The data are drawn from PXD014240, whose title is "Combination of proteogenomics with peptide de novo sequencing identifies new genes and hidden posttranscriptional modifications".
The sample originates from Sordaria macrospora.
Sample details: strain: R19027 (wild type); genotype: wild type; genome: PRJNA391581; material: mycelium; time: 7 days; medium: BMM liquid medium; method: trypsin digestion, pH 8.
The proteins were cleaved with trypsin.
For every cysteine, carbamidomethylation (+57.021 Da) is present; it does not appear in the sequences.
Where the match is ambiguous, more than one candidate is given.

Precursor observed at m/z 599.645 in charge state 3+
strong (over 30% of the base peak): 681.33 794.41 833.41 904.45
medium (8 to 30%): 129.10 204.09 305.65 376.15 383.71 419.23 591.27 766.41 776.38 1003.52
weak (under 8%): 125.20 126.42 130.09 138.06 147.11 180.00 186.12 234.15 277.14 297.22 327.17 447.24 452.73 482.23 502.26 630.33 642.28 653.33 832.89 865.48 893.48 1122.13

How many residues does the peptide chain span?
19 residues long.

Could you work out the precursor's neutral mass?
Result 1795.913 Da; calc: (m/z − 1.00728) × 3.

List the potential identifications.
RMGHAGAIVAGGKGDANSK
Estimated probability: 0.99
Other possibilities: none in contention

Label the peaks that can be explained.
mz,ion
681.33,b7
794.41,b8
904.45,y10
833.41,y9
305.65,b6++
1003.52,y11
591.27,y6
766.41,a8
129.10,y1-H2O
419.23,y4
776.38,y8
653.33,a7
893.48,b9
447.24,b9++
865.48,a9
482.23,b4
130.09,y1-NH3
327.17,b3-H2O
502.26,y11++
186.12,int GK
234.15,y2
147.11,y1
452.73,y10++
277.14,b5++

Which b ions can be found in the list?
b4, b5, b6, b7, b8 and b9.

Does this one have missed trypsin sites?
2, C-terminal to R1 and K13.